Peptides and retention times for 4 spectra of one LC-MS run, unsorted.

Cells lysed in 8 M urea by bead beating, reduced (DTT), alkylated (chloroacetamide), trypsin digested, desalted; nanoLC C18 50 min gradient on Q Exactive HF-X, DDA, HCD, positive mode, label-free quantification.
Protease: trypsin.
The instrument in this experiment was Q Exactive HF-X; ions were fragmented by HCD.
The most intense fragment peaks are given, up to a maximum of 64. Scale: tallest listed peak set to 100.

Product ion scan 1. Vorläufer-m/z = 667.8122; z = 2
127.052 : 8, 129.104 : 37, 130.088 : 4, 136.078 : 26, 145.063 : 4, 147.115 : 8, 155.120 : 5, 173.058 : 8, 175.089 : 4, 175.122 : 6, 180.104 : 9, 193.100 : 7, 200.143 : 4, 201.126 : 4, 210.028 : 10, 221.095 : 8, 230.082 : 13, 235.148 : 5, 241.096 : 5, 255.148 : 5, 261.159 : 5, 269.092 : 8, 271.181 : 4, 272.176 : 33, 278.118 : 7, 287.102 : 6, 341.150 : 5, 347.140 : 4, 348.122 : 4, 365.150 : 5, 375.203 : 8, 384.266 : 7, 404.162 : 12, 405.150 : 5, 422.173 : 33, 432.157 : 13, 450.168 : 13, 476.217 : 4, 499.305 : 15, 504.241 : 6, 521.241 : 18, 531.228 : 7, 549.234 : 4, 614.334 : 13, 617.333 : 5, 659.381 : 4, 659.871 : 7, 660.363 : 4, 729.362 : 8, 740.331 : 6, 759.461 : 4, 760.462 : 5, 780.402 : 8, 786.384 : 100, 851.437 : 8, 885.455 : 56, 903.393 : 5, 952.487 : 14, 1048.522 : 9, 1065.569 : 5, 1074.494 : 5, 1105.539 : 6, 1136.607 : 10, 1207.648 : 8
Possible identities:
1. GN[+0.9840]GGYVGDDNIPR [0.98]
Annotated peaks:
* 175.122 = y1
* 272.176 = y2
* 499.305 = y4
* 614.334 = y5
* 729.362 = y6
* 786.384 = y7
* 885.455 = y8
* 1048.522 = y9
* 1105.539 = y10
* 173.058 = b2
* 230.082 = b3
* 287.102 = b4
* 450.168 = b5
* 549.234 = b6
* 255.148 = y2-NH3
* 269.092 = b4-H2O
* 432.157 = b5-H2O
* 531.228 = b6-H2O
* 145.063 = a2
* 422.173 = a5
* 521.241 = a6
* 193.100 = int. GY-CO
* 221.095 = int. GY
* 278.118 = int. GGY
* 136.078 = immonium Y
Retention time: 37.0 min

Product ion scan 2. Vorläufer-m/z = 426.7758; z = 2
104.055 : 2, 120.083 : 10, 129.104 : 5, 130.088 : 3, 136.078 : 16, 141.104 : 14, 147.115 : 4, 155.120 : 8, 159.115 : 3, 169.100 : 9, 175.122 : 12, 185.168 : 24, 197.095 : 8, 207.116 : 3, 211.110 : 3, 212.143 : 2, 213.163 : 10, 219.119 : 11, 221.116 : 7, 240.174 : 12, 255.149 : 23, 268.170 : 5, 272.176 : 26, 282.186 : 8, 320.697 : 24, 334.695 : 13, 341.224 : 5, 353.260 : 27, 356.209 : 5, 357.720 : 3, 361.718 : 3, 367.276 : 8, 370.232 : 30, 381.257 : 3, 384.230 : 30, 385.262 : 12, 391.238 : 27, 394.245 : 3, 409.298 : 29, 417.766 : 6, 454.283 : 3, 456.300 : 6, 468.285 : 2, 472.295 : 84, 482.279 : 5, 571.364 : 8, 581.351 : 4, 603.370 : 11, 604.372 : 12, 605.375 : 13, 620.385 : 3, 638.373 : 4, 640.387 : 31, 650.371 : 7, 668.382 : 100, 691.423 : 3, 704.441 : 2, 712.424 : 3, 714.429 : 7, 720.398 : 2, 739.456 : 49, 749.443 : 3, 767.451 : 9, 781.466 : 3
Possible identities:
1. LVS[-18.0106]VSLPR [0.90]
Annotated peaks:
* 175.122 = y1
* 272.176 = y2
* 385.262 = y3
* 472.295 = y4
* 571.364 = y5
* 640.387 = y6
* 320.697 = y6^2
* 739.456 = y7
* 370.232 = y7^2
* 213.163 = b2
* 282.186 = b3
* 381.257 = b4
* 468.285 = b5
* 255.149 = y2-NH3
* 454.283 = y4-H2O
* 361.718 = y7-NH3^2
* 185.168 = a2
* 353.260 = a4
* 417.766 = precursor-H2O^2
* 141.104 = int. VS[-18.0106]-CO
* 169.100 = int. VS[-18.0106]
* 268.170 = int. VS[-18.0106]V
Retention time: 43.9 min

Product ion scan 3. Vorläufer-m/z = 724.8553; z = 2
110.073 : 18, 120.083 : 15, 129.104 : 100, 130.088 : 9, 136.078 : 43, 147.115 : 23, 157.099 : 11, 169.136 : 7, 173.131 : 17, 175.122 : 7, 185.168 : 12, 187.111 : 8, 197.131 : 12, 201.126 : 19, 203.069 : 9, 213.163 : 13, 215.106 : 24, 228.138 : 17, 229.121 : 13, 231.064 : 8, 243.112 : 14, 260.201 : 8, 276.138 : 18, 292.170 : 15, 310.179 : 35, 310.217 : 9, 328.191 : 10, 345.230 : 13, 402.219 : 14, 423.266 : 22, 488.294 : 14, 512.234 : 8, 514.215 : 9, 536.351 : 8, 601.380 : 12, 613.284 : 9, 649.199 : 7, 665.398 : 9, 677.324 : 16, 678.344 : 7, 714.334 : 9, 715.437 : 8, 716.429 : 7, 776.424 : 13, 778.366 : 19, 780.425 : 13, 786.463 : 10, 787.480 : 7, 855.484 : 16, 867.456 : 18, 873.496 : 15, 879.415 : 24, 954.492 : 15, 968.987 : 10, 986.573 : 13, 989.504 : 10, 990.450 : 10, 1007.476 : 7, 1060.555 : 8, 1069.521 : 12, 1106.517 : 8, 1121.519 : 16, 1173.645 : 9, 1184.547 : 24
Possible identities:
1. VDINQTTGSMHVF [0.99]
Annotated peaks:
* 402.219 = y3
* 778.366 = y7
* 879.415 = y8
* 1007.476 = y9
* 1121.519 = y10
* 215.106 = b2
* 328.191 = b3
* 1184.547 = b11
* 990.450 = y9-NH3
* 310.179 = b3-H2O
* 187.111 = a2
* 110.073 = immonium H
* 120.083 = immonium F
Retention time: 49.7 min

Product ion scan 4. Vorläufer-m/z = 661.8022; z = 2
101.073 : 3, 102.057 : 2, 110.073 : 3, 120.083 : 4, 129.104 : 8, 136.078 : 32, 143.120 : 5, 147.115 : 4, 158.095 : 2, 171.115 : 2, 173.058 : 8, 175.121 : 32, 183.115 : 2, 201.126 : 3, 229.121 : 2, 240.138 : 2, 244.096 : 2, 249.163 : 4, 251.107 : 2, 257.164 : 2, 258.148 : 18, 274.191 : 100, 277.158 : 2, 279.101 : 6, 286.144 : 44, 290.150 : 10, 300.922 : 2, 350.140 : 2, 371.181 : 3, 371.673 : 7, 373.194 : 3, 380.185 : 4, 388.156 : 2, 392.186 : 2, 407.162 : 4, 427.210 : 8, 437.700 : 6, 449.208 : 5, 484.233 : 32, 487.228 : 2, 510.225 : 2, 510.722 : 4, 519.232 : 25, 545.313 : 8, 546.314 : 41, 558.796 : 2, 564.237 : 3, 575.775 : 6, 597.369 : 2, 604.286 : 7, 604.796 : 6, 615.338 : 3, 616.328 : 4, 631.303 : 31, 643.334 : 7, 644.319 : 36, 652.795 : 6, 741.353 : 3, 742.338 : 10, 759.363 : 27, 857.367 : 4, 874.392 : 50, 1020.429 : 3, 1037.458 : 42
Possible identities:
1. DGLYDQFGHDR [0.99]
Annotated peaks:
* 175.121 = y1
* 290.150 = y2
* 427.210 = y3
* 484.233 = y4
* 631.303 = y5
* 759.363 = y6
* 380.185 = y6^2
* 874.392 = y7
* 437.700 = y7^2
* 1037.458 = y8
* 519.232 = y8^2
* 575.775 = y9^2
* 604.286 = y10^2
* 173.058 = b2
* 286.144 = b3
* 449.208 = b4
* 564.237 = b5
* 158.095 = y1-NH3
* 741.353 = y6-H2O
* 742.338 = y6-NH3
* 371.181 = y6-H2O^2
* 371.673 = y6-NH3^2
* 857.367 = y7-NH3
* 1020.429 = y8-NH3
* 510.225 = y8-H2O^2
* 510.722 = y8-NH3^2
* 258.148 = a3
* 652.795 = precursor-H2O^2
* 143.120 = int. GL-CO
* 171.115 = int. GL
* 244.096 = int. DQ
* 249.163 = int. LY-CO
* 251.107 = int. YD-CO
* 277.158 = int. LY
* 279.101 = int. YD
* 392.186 = int. LYD
* 407.162 = int. YDQ
* 101.073 = immonium Q
* 110.073 = immonium H
* 120.083 = immonium F
* 136.078 = immonium Y
Retention time: 38.6 min